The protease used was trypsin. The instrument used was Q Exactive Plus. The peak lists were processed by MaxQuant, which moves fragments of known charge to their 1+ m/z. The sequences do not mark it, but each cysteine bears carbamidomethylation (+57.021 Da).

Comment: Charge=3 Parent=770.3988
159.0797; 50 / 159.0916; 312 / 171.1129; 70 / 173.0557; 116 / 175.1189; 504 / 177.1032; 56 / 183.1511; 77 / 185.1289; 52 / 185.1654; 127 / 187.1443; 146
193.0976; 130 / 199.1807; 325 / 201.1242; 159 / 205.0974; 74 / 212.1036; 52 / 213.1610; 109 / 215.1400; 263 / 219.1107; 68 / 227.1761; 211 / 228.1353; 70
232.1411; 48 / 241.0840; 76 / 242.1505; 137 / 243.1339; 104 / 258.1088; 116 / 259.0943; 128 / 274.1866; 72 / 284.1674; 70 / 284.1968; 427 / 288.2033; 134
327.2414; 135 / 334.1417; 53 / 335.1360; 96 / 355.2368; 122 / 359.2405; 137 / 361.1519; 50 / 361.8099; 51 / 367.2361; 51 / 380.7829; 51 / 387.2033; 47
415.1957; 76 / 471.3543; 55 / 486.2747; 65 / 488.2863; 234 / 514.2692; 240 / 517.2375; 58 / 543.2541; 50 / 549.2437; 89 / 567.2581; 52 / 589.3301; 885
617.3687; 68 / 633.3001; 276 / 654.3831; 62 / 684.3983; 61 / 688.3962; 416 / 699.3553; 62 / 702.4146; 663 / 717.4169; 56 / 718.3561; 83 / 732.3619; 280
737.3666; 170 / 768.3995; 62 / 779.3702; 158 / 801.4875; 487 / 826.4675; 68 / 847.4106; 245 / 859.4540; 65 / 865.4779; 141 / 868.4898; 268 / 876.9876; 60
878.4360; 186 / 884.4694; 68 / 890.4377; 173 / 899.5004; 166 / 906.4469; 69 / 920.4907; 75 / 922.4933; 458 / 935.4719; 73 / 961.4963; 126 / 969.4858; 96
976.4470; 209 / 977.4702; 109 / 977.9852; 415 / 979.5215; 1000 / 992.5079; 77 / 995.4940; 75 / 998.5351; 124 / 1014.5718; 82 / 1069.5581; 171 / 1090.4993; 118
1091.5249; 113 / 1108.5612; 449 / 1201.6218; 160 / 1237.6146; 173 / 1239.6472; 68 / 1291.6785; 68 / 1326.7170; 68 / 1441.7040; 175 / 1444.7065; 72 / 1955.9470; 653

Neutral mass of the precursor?
In daltons, 2308.175, from (m/z − 1.00728) × 3.

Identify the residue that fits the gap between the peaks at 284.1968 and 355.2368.
The difference is 71.0400, which corresponds to alanine (A), residue mass 71.0371.

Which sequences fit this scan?
LIGAPPGYVGFEEGGYLTEAIR (0.99)

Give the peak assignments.
y1 +R = 175.1189; y2 +I = 288.2033; y3 +A = 359.2405; y4 +E = 488.2863; y5 +T = 589.3301; y6 +L = 702.4146; y7 +Y = 865.4779; y8 +G = 922.4933; y9 +G = 979.5215; y10 +E = 1108.5612; y11 +E = 1237.6146; y13 +GF = 1441.7040; y18^2 = 977.9852; b2 +LI = 227.1761; b3 +G = 284.1968; b4 +A = 355.2368; b9 = 868.4898; b12 +GFE = 1201.6218; b15 +EGG = 1444.7065; y6-H2O = 684.3983; y9-H2O = 961.4963; y10-NH3 = 1091.5249; y18-NH3^2 = 969.4858; a2 = 199.1807; a4 = 327.2414; int. IG = 171.1129; int. GF-CO = 177.1032; int. AI = 185.1289; int. LT-CO = 187.1443; int. GF = 205.0974; int. LT = 215.1400; int. EE-H2O = 241.0840; int. IGA = 242.1505; int. EE = 259.0943; int. GFE = 334.1417; int. PPGY = 415.1957; int. PPGYV = 514.2692

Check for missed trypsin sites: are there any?
The peptide contains none.

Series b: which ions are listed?
b2, b3, b4, b9, b12 and b15.

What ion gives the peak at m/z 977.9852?
At m/z 977.9852 the ion is y18^2, which denotes the last 18 residues (PPGYVGFEEGGYLTEAIR), charge 2+.